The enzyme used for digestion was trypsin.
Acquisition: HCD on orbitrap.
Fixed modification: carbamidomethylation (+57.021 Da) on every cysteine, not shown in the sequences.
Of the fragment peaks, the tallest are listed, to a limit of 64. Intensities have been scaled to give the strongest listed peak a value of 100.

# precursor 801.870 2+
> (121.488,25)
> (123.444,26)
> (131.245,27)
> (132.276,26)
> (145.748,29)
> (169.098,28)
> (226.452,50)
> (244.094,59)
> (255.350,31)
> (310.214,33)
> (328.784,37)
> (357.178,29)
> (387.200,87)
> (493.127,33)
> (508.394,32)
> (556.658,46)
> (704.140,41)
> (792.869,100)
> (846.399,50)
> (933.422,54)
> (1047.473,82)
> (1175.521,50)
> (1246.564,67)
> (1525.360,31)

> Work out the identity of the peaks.
b2+	244.094
b3+	357.178
y3+	387.200
parent-H2O++	792.869
y8+	846.399
y9+	933.422
y10+	1047.473
y11+	1175.521
y12+	1246.564

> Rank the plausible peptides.
QDLAQNSSTAAEPDR
Match confidence: 0.99